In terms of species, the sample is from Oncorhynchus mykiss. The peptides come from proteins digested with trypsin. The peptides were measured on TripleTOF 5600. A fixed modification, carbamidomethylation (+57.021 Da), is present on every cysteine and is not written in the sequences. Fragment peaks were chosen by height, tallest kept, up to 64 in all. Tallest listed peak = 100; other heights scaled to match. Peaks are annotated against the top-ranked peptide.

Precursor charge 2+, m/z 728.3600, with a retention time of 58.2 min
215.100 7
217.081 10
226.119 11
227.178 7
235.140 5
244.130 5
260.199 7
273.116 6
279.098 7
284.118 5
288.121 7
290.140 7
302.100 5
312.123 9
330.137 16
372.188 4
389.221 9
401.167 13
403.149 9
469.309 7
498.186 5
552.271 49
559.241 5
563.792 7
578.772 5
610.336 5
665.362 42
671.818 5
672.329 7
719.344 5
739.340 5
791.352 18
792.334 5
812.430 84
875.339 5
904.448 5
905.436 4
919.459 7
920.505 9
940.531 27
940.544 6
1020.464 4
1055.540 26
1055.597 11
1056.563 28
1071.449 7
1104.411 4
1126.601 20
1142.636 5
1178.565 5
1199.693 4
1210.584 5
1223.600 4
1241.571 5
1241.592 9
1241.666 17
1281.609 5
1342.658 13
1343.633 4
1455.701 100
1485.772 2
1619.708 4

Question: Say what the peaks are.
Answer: 215.100 b2, 217.081 internal-TD, 244.130 internal-DK, 273.116 y2-NH3, 288.121 internal-TDA, 302.100 internal-DAD, 312.123 b3-H2O, 372.188 y3-NH3, 389.221 y3, 401.167 b4, 403.149 internal-TDAD, 498.186 b5-H2O, 552.271 y4, 563.792 y9²⁺, 665.362 y5, 719.344 precursor-H2O²⁺, 791.352 b7, 812.430 y6, 904.448 b8, 940.531 y7, 1055.540 y8, 1126.601 y9, 1223.600 y10-H2O, 1241.592 y10, 1281.609 b11, 1342.658 y11

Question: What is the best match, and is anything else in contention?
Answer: [Acetyl]-ATDADKFLYVDR - very strong, 99%

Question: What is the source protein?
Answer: Myosin-9 (LOC110486511, A0A8C7RA30), residues 2 to 13; it is shared, with other genes numbering 2.

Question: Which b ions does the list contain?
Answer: b2, b4, b7, b8 and b11.

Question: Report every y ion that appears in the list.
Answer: y3, y4, y5, y6, y7, y8, y9, y10 and y11.